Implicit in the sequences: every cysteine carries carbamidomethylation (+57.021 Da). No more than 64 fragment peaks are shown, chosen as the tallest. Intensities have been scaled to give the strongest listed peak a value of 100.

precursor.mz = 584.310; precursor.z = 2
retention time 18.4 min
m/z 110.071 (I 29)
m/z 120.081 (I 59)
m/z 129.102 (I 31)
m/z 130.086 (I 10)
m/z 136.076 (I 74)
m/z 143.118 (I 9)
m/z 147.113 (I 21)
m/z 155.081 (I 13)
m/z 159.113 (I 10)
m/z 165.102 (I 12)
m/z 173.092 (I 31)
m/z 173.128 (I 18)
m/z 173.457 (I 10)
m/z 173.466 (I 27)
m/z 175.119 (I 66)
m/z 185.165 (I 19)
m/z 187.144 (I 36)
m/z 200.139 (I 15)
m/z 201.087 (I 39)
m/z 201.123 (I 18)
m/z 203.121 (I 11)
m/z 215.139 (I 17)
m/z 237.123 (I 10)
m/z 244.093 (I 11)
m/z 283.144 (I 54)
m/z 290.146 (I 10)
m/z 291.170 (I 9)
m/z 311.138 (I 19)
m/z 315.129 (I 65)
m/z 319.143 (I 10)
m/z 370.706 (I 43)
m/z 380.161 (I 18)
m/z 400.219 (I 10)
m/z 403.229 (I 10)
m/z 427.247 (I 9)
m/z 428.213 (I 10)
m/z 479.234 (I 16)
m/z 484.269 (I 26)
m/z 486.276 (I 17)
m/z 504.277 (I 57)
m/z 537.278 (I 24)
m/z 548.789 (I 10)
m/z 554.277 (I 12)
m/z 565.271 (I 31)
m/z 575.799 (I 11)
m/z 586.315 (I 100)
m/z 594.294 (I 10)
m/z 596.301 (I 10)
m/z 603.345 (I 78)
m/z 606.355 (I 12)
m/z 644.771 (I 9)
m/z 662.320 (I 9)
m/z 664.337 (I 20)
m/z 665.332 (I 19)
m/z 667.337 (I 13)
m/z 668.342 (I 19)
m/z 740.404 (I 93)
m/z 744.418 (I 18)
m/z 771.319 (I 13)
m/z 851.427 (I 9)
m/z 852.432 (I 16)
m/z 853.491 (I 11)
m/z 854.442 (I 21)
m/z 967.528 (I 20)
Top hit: AENLHVTLDR
Confidence: 0.99
Molecular formula: C49H82N16O17 | Calculated mass: 1166.6044 Da | Backbone bonds with an ion: 9 of 9 | Order taken from the database: none
Ions assigned: 175.119 = y1 +R, 290.146 = y2 +D, 403.229 = y3 +L, 504.277 = y4 +T, 603.345 = y5 +V, 740.404 = y6 +H, 370.706 = y6++, 853.491 = y7 +L, 427.247 = y7++, 967.528 = y8 +N, 484.269 = y8++, 548.789 = y9++ +E, 201.087 = b2 +AE, 315.129 = b3 +N, 428.213 = b4 +L, 565.271 = b5 +H, 664.337 = b6 +V, 586.315 = y5-NH3, 173.092 = a2, 400.219 = a4, 537.278 = a5, 575.799 = precursor-NH3++, 173.128 = int. VT-CO, 187.144 = int. TL-CO, 201.123 = int. VT, 215.139 = int. TL, 244.093 = int. EN, 110.071 = Imm-H

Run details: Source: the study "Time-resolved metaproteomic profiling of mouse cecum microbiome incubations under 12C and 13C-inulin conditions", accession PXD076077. Protein cleavage by trypsin. Spectra were recorded on Orbitrap Fusion using HCD fragmentation.